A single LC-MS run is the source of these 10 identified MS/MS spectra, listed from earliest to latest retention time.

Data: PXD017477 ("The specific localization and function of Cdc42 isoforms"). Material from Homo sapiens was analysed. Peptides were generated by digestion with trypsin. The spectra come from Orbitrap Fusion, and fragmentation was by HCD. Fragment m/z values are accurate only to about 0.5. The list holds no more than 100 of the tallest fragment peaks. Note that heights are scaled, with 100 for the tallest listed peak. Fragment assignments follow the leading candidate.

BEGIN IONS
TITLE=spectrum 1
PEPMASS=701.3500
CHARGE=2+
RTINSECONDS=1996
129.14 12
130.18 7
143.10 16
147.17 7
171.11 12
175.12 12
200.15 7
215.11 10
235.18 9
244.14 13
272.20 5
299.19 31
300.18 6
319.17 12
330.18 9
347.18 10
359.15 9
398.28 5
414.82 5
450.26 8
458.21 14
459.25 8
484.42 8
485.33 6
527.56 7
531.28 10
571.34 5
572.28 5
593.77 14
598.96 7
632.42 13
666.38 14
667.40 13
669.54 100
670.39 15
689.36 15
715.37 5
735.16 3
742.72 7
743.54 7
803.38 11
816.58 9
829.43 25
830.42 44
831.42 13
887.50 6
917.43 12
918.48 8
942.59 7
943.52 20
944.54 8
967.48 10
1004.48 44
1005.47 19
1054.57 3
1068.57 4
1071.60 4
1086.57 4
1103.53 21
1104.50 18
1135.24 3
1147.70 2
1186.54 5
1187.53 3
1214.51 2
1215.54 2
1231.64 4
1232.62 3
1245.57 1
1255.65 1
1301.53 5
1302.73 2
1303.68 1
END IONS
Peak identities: 175.12 is y1, 319.17 is y3, 632.42 is y6, 689.36 is y7, 803.38 is y8, 917.43 is y9, 1004.48 is y10, 1103.53 is y11, 1231.64 is y12, 171.11 is b2, 299.19 is b3, 398.28 is b4, 244.14 is y2-H2O, 450.26 is y9-H2O²⁺, 1086.57 is y11-NH3, 1214.51 is y12-NH3, 143.10 is a2, 571.34 is a6, 918.48 is y9 isotope, 1005.47 is y10 isotope, 1104.50 is y11 isotope, 1215.54 is y12-NH3 isotope, 1232.62 is y12 isotope
ID: GIQVSNNGPCLGSR
Conf.: probable, 90%
Not ruled out: -

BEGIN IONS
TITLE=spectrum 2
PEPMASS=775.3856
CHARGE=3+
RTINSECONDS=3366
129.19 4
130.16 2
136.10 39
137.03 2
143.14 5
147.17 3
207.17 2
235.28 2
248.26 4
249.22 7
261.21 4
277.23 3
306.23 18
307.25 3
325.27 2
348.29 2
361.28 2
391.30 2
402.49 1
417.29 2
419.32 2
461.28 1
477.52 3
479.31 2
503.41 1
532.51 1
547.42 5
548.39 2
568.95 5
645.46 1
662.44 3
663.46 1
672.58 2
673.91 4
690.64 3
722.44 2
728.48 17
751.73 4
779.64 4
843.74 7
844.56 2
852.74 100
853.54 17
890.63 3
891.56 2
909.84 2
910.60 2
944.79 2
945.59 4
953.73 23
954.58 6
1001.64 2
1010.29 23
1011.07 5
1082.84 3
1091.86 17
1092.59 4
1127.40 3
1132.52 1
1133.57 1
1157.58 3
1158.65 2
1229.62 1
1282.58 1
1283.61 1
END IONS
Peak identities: 147.17 is y1, 248.26 is y2, 361.28 is y3, 547.42 is y4, 662.44 is y5, 477.52 is y7²⁺, 690.64 is y11²⁺, 852.74 is y14²⁺, 1010.29 is y17²⁺, 1091.86 is y18²⁺, 728.48 is y18³⁺, 1127.40 is y19²⁺, 143.14 is b2, 306.23 is b3, 419.32 is b4, 945.59 is b9, 129.19 is y1-H2O, 391.30 is a4, 953.73 is y16²⁺ or y7, 136.10 is imm Y, 548.39 is y4 isotope, 663.46 is y5 isotope
ID: AAYLSDPRAPPCEYKDWLTK
Conf.: probable, 90%
Not ruled out: -

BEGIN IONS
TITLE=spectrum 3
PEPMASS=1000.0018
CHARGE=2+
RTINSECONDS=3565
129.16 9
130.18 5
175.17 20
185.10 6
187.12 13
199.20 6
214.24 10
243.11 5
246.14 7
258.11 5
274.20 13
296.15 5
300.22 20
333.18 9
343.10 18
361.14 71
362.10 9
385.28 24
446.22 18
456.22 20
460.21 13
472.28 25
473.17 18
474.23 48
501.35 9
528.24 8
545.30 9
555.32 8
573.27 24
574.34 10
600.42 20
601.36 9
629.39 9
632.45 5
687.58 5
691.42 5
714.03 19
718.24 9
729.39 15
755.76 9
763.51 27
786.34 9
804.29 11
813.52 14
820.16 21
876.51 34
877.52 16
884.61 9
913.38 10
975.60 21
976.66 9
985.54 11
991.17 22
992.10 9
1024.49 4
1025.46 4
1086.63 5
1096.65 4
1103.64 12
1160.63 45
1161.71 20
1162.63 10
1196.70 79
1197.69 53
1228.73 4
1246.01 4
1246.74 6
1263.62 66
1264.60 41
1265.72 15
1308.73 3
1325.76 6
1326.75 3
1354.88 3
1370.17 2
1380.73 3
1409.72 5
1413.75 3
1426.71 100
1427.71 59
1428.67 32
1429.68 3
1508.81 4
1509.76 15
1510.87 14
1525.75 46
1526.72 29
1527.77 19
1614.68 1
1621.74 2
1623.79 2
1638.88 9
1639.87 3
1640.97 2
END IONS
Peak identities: 385.28 is y3, 472.28 is y4, 600.42 is y5, 729.39 is y6, 876.51 is y7, 975.60 is y8, 1103.64 is y9, 1160.63 is y10, 1263.62 is y11, 632.45 is y11²⁺, 1426.71 is y12, 714.03 is y12²⁺, 1525.75 is y13, 763.51 is y13²⁺, 1638.88 is y14, 820.16 is y14²⁺, 884.61 is y15²⁺, 361.14 is b4, 474.23 is b5, 573.27 is b6, 1024.49 is b10, 1527.77 is b14, 1614.68 is b15, 1086.63 is y9-NH3, 1246.74 is y11-NH3, 1409.72 is y12-NH3, 1508.81 is y13-NH3, 343.10 is b4-H2O, 456.22 is b5-H2O, 555.32 is b6-H2O, 1509.76 is b14-H2O, 333.18 is a4, 446.22 is a5, 545.30 is a6, 175.17 is y1 or b2, 991.17 is precursor-H2O²⁺, 362.10 is b4 isotope, 574.34 is b6 isotope, 601.36 is y5 isotope, 877.52 is y7 isotope, 976.66 is y8 isotope, 1161.71 is y10 isotope, 1264.60 is y11 isotope, 1427.71 is y12 isotope, 1510.87 is b14-H2O isotope, 1526.72 is y13 isotope, 1639.87 is y14 isotope
ID: SSGEIVYCGQVFEKSPLR
Conf.: probable, 90%
Not ruled out: -

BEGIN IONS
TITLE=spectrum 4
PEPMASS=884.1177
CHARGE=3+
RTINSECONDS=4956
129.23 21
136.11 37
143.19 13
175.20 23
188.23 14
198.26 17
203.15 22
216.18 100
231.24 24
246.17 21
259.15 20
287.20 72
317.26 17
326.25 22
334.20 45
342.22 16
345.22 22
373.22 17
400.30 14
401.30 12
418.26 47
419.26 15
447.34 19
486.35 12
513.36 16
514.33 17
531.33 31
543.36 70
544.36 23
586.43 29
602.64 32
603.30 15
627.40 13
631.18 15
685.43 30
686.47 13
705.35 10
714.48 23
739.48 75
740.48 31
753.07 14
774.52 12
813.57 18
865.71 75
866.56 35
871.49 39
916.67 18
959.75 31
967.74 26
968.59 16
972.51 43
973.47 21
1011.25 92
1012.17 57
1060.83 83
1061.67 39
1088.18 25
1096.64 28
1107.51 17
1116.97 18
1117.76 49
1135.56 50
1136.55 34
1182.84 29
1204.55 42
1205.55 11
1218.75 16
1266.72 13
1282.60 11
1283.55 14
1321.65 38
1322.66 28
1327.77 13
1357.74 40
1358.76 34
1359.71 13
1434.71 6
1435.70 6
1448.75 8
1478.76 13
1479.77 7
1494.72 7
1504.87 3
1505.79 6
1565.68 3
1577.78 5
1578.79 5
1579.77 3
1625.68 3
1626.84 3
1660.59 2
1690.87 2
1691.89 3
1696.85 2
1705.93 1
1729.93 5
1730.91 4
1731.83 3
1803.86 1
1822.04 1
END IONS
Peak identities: 317.26 is y3, 543.36 is y5, 739.48 is y7, 967.74 is y9, 631.18 is y12²⁺, 1357.74 is y13, 1504.87 is y14, 753.07 is y14²⁺, 1729.93 is y16, 865.71 is y16²⁺, 959.75 is y18²⁺, 1011.25 is y19²⁺, 1060.83 is y20²⁺, 1116.97 is y21²⁺, 1182.84 is y22²⁺, 216.18 is b2, 287.20 is b3, 418.26 is b4, 531.33 is b5, 129.23 is y1-H2O, 400.30 is b4-H2O, 513.36 is b5-H2O, 514.33 is b5-NH3, 188.23 is a2, 259.15 is a3, 419.26 is b4 isotope, 544.36 is y5 isotope, 740.48 is y7 isotope, 968.59 is y9 isotope, 1358.76 is y13 isotope, 1730.91 is y16 isotope
ID: NTAMLVCSTPQFPHGVIDPVPEVAK
Conf.: probable, 90%
Not ruled out: -

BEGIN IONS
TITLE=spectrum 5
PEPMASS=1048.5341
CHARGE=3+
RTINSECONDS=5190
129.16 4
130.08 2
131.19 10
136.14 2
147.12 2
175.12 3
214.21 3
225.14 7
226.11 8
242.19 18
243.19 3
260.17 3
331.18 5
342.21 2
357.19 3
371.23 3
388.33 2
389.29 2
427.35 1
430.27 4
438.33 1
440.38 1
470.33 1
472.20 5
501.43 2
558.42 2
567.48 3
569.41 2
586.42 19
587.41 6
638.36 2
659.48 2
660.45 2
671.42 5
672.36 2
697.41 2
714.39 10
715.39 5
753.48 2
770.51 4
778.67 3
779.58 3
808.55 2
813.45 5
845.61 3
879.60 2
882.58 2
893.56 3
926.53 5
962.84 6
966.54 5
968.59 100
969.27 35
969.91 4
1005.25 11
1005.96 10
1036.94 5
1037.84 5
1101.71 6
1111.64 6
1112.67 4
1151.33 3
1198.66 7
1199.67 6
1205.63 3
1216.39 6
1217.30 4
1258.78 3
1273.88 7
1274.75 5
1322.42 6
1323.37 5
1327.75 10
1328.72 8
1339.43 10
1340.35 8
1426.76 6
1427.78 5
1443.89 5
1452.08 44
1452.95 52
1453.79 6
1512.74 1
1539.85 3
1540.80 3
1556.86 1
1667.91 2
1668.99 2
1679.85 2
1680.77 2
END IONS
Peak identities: 147.12 is y1, 260.17 is y2, 388.33 is y3, 501.43 is y4, 659.48 is y6, 845.61 is y7, 778.67 is y13²⁺, 1216.39 is y21²⁺, 1273.88 is y22²⁺, 1339.43 is y23²⁺, 1452.08 is y25²⁺, 968.59 is y25³⁺, 242.19 is b2, 1322.42 is b23²⁺, 129.16 is y1-H2O, 371.23 is y3-NH3, 225.14 is b2-NH3, 214.21 is a2, 1005.25 is y26-H2O³⁺ or y26-NH3³⁺
ID: IQPQMDMVEKESGDREALQLWSALQLK
Conf.: secure, 99%
Not ruled out: -

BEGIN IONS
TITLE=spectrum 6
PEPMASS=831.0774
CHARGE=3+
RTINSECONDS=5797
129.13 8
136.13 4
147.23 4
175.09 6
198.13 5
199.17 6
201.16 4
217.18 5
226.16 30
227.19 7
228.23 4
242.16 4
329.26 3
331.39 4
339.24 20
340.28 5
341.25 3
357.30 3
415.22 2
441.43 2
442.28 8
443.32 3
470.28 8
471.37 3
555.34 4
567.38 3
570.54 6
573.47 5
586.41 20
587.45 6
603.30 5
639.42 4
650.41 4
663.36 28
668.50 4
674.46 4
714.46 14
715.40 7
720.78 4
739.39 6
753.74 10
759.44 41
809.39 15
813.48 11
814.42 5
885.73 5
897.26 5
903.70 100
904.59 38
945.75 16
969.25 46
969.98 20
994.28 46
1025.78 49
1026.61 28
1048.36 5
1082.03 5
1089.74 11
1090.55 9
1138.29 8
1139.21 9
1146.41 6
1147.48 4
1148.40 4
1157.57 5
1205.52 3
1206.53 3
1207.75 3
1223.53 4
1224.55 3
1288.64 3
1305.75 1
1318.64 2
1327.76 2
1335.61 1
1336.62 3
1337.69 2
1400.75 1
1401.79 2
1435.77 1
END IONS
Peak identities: 175.09 is y1, 650.41 is y5, 1335.61 is y11, 903.70 is y15²⁺, 969.25 is y16²⁺, 1025.78 is y17²⁺, 1089.74 is y18²⁺, 1138.29 is y19²⁺, 759.44 is y19³⁺, 217.18 is b2, 442.28 is b4, 555.34 is b5, 813.48 is b14²⁺, 199.17 is b2-H2O, 136.13 is imm Y, 443.32 is b4 isotope
ID: LCPQLMPMLEEALRSESPYQR
Conf.: probable, 90%
Not ruled out: -

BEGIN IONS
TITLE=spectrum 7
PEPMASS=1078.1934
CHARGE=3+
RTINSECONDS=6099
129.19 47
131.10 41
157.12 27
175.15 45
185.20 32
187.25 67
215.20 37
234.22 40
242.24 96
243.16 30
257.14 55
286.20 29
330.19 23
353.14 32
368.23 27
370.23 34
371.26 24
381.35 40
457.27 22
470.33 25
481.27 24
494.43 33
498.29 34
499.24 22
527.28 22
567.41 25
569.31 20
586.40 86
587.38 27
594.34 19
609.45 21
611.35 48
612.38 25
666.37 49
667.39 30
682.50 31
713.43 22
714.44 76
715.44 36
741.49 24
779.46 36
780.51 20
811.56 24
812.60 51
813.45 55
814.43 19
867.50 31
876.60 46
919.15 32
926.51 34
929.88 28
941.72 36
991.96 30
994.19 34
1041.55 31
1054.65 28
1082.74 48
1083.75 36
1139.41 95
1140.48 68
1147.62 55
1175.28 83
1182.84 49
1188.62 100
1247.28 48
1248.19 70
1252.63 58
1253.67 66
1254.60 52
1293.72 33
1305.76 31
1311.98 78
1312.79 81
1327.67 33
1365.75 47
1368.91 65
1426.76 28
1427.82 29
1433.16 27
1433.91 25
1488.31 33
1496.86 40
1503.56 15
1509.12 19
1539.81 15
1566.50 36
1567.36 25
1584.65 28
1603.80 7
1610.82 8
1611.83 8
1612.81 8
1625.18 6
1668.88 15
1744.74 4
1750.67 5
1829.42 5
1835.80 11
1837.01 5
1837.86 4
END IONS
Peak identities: 234.22 is y2, 381.35 is y3, 494.43 is y4, 609.45 is y5, 666.37 is y6, 779.46 is y7, 1139.41 is y10, 1252.63 is y11, 1610.82 is y15, 1835.80 is y17, 1082.74 is y20²⁺, 1182.84 is y22²⁺, 1247.28 is y23²⁺, 1311.98 is y24²⁺, 242.24 is b2, 370.23 is b3, 498.29 is b4, 611.35 is b5, 1750.67 is b16, 941.72 is b17²⁺, 1312.79 is b24²⁺, 1426.76 is b26²⁺, 129.19 is y1-H2O, 353.14 is b3-NH3, 481.27 is b4-NH3, 594.34 is b5-NH3, 470.33 is a4, 612.38 is b5 isotope, 780.51 is y7 isotope, 1140.48 is y10 isotope, 1611.83 is y15 isotope
ID: LQQQLEEAEGRDPQGAMVICEQLGDLFSK
Conf.: probable, 90%
Not ruled out: -

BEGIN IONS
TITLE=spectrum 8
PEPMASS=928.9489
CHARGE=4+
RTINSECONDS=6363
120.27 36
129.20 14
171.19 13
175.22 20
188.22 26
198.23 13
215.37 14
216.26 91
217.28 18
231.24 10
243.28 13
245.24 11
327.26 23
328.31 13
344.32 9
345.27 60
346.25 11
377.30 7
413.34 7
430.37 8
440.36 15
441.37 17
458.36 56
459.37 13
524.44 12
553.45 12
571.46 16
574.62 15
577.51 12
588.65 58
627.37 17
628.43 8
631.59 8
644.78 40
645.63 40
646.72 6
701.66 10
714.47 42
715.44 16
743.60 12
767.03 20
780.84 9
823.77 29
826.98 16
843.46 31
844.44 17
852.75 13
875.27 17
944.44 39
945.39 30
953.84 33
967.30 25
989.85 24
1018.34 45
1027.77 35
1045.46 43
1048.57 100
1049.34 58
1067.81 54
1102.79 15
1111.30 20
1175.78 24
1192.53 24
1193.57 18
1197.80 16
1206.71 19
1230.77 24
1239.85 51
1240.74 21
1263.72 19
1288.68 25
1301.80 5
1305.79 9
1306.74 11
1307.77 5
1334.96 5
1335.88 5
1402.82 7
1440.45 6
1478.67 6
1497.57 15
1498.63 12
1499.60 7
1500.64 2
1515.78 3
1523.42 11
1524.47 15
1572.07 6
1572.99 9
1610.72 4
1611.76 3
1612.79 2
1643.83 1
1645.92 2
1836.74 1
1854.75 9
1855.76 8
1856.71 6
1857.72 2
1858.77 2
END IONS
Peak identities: 175.22 is y1, 377.30 is y3, 524.44 is y4, 627.37 is y5, 714.47 is y6, 843.46 is y7, 944.44 is y8, 1045.46 is y9, 1192.53 is y10, 1497.57 is y13, 1610.72 is y14, 1854.75 is y16, 1402.82 is y25²⁺, 1523.42 is y28²⁺, 1572.07 is y29²⁺, 1048.57 is y29³⁺, 216.26 is b2, 345.27 is b3, 458.36 is b4, 571.46 is b5, 574.62 is b11²⁺, 198.23 is b2-H2O, 327.26 is b3-H2O, 440.36 is b4-H2O, 441.37 is b4-NH3, 553.45 is b5-H2O, 1478.67 is b15-NH3, 188.22 is a2, 430.37 is a4, 120.27 is imm F, 459.37 is b4 isotope, 628.43 is y5 isotope, 715.44 is y6 isotope, 844.44 is y7 isotope, 1193.57 is y10 isotope, 1498.63 is y13 isotope, 1611.76 is y14 isotope, 1855.76 is y16 isotope
ID: NTEILPPGSHTGFSGLHLPFIGFTFTTESCFSDR
Conf.: probable, 90%
Not ruled out: -

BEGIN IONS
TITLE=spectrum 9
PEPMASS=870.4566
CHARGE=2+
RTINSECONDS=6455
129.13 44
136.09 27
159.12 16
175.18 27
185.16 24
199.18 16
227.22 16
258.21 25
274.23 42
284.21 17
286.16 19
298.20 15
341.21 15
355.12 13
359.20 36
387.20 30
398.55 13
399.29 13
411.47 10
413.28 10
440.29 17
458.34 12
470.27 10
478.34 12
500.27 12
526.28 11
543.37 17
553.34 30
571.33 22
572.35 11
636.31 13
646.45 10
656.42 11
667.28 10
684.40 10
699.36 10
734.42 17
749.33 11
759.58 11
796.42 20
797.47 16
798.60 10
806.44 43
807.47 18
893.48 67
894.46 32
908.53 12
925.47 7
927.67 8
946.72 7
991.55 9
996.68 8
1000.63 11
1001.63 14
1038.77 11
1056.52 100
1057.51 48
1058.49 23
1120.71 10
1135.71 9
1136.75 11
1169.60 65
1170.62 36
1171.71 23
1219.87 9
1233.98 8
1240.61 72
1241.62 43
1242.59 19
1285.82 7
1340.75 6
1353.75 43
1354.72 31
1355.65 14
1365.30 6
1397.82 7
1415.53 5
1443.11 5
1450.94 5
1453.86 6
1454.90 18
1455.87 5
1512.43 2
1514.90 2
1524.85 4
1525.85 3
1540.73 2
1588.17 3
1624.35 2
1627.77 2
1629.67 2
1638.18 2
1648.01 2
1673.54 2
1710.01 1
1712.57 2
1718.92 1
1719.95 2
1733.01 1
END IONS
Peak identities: 175.18 is y1, 478.34 is y4, 636.31 is y6, 749.33 is y7, 806.44 is y8, 893.48 is y9, 1056.52 is y10, 1169.60 is y11, 1240.61 is y12, 1353.75 is y13, 274.23 is b3, 387.20 is b4, 500.27 is b5, 571.33 is b6, 684.40 is b7, 991.55 is b10, 199.18 is b2-H2O, 553.34 is b6-H2O, 359.20 is a4, 543.37 is a6, 656.42 is a7, 136.09 is imm Y, 572.35 is b6 isotope, 807.47 is y8 isotope, 894.46 is y9 isotope, 1057.51 is y10 isotope, 1170.62 is y11 isotope, 1241.62 is y12 isotope, 1354.72 is y13 isotope
ID: TDGILALYSGLSASLCR
Conf.: probable, 90%
Not ruled out: -

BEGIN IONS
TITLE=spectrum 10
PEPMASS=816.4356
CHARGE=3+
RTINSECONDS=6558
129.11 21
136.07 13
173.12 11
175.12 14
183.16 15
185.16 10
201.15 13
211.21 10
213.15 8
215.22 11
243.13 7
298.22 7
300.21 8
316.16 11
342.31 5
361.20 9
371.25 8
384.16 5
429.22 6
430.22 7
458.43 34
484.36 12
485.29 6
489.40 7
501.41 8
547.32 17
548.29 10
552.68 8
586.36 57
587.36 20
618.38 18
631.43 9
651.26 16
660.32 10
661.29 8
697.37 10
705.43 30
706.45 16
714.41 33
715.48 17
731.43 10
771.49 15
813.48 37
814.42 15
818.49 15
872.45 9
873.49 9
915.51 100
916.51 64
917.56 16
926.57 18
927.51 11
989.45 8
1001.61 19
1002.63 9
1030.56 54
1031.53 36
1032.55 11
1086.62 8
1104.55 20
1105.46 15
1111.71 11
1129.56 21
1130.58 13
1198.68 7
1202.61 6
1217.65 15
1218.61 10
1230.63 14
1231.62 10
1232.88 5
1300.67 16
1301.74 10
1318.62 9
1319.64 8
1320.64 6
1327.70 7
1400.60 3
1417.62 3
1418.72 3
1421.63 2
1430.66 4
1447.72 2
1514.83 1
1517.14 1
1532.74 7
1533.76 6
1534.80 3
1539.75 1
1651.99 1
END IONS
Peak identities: 175.12 is y1, 361.20 is y2, 547.32 is y4, 618.38 is y5, 705.43 is y6, 818.49 is y7, 915.51 is y8, 458.43 is y8²⁺, 1030.56 is y9, 1129.56 is y10, 1230.63 is y11, 371.25 is b3, 484.36 is b4, 771.49 is b7, 1001.61 is b9, 501.41 is b9²⁺, 1104.55 is b10, 1217.65 is b11, 1318.62 is b12, 660.32 is b12²⁺, 1532.74 is b14, 1111.71 is y10-H2O, 1300.67 is b12-H2O, 1514.83 is b14-H2O, 872.45 is b8 or b16²⁺, 706.45 is y6 isotope, 916.51 is y8 isotope, 1002.63 is b9 isotope, 1031.53 is y9 isotope, 1105.46 is b10 isotope, 1130.58 is y10 isotope, 1218.61 is b11 isotope, 1231.62 is y11 isotope, 1301.74 is b12-H2O isotope, 1319.64 is b12 isotope, 1533.76 is b14 isotope
ID: KELLSSLTECLTVDPLSASVWR
Conf.: probable, 90%
Not ruled out: -